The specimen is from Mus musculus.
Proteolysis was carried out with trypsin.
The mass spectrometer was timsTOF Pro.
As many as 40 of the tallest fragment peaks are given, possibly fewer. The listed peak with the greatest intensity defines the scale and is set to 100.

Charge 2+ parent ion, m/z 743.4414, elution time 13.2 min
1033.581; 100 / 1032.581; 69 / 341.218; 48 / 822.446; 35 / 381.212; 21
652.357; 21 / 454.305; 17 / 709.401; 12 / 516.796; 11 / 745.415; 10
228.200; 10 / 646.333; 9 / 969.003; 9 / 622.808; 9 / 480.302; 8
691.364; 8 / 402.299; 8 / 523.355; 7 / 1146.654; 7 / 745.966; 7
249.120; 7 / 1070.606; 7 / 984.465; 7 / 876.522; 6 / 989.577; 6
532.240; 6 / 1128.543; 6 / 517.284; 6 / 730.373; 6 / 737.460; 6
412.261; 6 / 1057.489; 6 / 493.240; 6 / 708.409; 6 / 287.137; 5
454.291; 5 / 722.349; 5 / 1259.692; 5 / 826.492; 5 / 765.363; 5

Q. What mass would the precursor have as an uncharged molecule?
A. 1484.868 Da; that is (m/z − 1.00728) times 2.

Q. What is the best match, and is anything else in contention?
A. LLNIPINDIVHPK
Match confidence: 99%

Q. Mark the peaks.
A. 480.302 -> y4; 708.409 -> y6; 822.446 -> y7; 1032.581 -> y9; 516.796 -> y9^2; 1259.692 -> y11; 341.218 -> b3; 454.305 -> b4; 691.364 -> y6-17; 989.577 -> b9-17

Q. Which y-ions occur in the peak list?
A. y4, y6, y7, y9 and y11.

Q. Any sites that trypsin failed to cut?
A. Count: 0.

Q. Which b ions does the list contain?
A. b3 and b4.